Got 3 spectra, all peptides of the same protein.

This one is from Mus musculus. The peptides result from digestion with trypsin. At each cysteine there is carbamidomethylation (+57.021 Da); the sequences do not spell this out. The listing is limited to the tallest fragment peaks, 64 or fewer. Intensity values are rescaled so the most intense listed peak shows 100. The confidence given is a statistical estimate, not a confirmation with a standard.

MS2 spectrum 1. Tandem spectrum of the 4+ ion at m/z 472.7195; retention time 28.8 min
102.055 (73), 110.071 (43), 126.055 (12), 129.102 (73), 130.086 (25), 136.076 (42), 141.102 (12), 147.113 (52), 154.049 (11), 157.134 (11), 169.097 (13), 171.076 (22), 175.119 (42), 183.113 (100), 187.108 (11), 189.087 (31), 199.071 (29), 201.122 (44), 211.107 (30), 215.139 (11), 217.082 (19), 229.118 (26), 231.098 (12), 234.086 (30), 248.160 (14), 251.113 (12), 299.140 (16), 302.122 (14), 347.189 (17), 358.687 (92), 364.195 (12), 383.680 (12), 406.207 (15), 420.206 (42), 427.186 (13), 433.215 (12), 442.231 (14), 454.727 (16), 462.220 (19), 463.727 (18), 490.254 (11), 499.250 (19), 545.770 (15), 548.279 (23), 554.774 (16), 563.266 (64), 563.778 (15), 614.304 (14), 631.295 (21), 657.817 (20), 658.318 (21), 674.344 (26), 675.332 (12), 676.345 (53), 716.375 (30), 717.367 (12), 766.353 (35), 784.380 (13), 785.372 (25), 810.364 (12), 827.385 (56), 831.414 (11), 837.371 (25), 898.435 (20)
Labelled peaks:
102.055  a1
129.102  y1-H2O
147.113  y1
201.122  a2
110.071  imm(H)
211.107  b2-H2O
229.118  b2
674.344  y6
130.086  y1-NH3
658.318  y12(2+) M+1
898.435  y8
657.817  y12(2+)
499.250  y9(2+)
554.774  y10-H2O(2+)
406.207  y7(2+)
563.778  y10(2+)
248.160  y2
614.304  y11(2+)
427.186  b4-H2O
490.254  y9-H2O(2+)
Possible peptides:
1. EVESESTEVSHSTTHTK, 0.99

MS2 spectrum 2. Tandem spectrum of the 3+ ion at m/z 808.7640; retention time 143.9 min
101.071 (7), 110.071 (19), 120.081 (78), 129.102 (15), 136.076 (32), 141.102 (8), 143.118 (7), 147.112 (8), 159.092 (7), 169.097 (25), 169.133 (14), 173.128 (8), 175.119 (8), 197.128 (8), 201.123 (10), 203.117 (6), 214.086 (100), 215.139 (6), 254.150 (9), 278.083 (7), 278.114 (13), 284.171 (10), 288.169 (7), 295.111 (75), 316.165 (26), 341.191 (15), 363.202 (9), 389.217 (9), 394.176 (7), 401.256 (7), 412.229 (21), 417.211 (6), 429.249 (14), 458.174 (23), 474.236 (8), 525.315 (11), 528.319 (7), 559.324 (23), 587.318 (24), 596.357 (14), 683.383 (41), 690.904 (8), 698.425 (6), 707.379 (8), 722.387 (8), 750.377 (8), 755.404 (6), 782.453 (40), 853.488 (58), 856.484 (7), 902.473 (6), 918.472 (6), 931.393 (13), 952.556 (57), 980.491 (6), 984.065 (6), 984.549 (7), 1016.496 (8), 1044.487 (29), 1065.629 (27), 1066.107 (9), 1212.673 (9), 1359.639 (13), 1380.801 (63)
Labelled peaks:
120.081  imm(F)
295.111  b2
1380.801  y14
853.488  y9
952.556  y10
683.383  y7
782.453  y8
136.076  imm(Y)
1044.487  b9
1065.629  y11
316.165  internal PAF
169.097  internal PA
587.318  internal PVGYGL
458.174  b3
412.229  y4
110.071  imm(H)
129.102  y1-H2O
341.191  y3
169.133  internal PV-CO
596.357  y6
429.249  internal LPAF
931.393  b8
278.114  internal GYG
1359.639  b12
525.315  y5
284.171  y2
254.150  internal PVG
474.236  internal PVGYG
147.112  y1
197.128  internal PV
141.102  internal PA-CO
690.904  y14(2+)
1016.496  a9
394.176  b3-CH4SO
528.319  internal PAFIV
417.211  internal YPVG
984.065  y20(2+)
980.491  b9-CH4SO
Possible peptides:
1. FM[Oxidation]YPVGYGLPAFIVAVSAIAGHK, 0.99

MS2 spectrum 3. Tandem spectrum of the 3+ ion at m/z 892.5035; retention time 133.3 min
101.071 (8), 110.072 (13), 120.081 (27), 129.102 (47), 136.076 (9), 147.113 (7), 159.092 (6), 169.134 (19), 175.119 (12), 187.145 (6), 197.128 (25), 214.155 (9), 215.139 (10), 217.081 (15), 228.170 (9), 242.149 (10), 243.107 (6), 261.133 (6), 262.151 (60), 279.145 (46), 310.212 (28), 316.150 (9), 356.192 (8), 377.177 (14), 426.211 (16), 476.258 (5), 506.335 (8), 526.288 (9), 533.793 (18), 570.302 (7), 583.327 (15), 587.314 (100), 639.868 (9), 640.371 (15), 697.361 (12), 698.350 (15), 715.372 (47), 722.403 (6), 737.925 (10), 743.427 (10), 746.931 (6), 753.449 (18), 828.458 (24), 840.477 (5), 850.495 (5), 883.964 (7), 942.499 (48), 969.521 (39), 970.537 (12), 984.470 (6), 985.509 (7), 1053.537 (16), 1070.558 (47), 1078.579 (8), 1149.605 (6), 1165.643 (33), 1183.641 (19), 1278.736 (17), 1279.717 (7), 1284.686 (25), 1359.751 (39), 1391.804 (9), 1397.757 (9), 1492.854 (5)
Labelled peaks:
587.314  y5
262.151  y2
942.499  y8
1070.558  y9
715.372  y6
969.521  b9
1165.643  b11
310.212  internal PVL
1284.686  y11
197.128  internal PV
828.458  y7
169.134  internal PV-CO
1183.641  y10
753.449  b7
533.793  b10(2+)
1278.736  b12
1053.537  y9-NH3
698.350  y6-NH3
217.081  b2
583.327  b11(2+)
640.371  b6
377.177  y3
697.361  y6-H2O
175.119  y1
737.925  b14-H2O(2+)
215.139  internal LT
242.149  internal LQ
228.170  internal VK
1397.757  y12
526.288  internal PVLSE
639.868  b12(2+)
316.150  b3
214.155  internal LQ-CO
1391.804  b13
356.192  internal LQN
101.071  imm(Q)
187.145  internal LT-CO
746.931  b14(2+)
243.107  internal QN
476.258  b9-H2O(2+)
840.477  b8
1492.854  b14
Possible peptides:
1. SEVKPVLSEPVLLTLQNIQPIDSR, 0.99

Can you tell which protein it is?
Adhesion G protein-coupled receptor E4 (Adgre4, Q91ZE5).

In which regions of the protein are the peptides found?
SEVKPVLSEPVLLTLQNIQPIDSR (264-287), FMYPVGYGLPAFIVAVSAIAGHK (456-478), EVESESTEVSHSTTHTK (613-629).

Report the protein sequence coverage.
9% coverage, from 64 of 689 residues.